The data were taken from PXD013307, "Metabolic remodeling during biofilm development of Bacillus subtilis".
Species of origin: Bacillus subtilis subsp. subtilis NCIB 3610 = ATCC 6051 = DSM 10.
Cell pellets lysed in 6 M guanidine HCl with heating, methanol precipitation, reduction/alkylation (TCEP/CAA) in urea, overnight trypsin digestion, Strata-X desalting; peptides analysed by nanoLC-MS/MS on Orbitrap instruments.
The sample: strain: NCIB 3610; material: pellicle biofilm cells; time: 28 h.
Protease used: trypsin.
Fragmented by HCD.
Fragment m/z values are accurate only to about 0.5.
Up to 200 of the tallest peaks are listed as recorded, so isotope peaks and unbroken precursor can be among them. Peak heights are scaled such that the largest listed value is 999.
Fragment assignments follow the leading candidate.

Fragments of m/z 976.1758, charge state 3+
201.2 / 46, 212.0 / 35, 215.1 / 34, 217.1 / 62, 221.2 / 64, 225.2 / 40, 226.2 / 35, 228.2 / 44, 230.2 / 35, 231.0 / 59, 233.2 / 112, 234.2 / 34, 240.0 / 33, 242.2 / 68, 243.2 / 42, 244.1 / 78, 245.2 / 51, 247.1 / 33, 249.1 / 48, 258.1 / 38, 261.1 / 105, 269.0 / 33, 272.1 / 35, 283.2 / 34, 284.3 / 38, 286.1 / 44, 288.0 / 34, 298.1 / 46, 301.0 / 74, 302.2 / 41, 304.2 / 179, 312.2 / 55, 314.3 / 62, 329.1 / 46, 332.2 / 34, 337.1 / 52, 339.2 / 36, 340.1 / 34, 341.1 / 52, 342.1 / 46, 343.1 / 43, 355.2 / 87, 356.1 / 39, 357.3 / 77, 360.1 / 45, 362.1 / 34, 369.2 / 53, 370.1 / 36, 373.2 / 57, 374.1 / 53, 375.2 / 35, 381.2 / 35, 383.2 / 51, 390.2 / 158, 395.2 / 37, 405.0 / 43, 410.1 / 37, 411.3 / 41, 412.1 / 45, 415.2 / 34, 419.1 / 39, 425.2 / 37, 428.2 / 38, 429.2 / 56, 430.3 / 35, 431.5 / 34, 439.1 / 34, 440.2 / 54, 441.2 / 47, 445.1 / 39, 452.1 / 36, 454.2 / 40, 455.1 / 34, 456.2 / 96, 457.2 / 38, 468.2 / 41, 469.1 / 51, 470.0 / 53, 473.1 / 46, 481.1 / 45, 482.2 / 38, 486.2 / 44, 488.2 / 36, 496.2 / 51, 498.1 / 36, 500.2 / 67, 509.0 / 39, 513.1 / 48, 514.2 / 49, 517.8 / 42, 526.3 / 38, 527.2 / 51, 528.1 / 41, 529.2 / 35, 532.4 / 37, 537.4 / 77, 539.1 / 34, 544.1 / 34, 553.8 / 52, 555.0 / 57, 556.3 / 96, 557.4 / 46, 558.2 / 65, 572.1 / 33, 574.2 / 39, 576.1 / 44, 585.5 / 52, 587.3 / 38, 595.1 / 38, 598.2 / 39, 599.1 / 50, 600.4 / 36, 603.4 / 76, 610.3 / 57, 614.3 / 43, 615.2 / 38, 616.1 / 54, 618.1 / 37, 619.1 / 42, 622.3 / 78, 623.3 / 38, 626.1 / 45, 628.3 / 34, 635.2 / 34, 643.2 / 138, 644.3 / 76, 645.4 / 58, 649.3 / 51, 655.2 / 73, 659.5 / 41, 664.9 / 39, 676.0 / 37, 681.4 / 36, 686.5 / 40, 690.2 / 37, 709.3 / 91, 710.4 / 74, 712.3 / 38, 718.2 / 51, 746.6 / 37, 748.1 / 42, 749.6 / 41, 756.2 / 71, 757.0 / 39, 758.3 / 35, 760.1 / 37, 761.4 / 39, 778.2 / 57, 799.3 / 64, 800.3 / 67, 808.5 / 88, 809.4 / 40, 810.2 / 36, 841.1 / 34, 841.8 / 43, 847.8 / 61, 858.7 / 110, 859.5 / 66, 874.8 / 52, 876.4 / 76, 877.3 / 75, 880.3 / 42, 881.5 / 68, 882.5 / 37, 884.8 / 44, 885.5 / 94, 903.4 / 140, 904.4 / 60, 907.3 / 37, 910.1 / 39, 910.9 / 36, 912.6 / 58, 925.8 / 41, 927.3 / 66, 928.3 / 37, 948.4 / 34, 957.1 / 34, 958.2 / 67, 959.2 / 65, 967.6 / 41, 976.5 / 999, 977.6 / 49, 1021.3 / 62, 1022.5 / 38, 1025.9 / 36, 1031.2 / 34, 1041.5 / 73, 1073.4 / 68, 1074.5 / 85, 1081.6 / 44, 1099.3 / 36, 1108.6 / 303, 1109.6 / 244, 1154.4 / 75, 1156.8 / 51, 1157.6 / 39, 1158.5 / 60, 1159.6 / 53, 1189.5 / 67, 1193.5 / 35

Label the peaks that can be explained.
y2+ +ER (304.2), y3+ +D (419.1), y4+ +H (556.3), y5+ +S (643.2), y7+ +FI (903.4), y9+ +GL (1073.4), y17++ (967.6), b3+ +RLL (383.2), b4+ +I (496.2), b5+ +N (610.3), b6+ +V (709.3), b7+ +V (808.5), b11+ (1108.6), a2+ (242.2), a3+ or b6++ (355.2), y4+ isotope (557.4), y5+ isotope (644.3), b7+ isotope (809.4), y7+ isotope (904.4)

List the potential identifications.
RLLINVVAGGDPYELAGDGLFISHDER (99%)

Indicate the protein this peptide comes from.
Alkanesulfonate monooxygenase (ssuD, P40402), residues 100 to 126.

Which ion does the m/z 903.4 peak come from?
Identity of m/z 903.4: y7+ - the last 7 residues (FISHDER), charge 1+.

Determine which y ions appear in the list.
y2, y3, y4, y5, y7, y9 and y17.

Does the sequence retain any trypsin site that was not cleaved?
Count: 1. Location: after R1.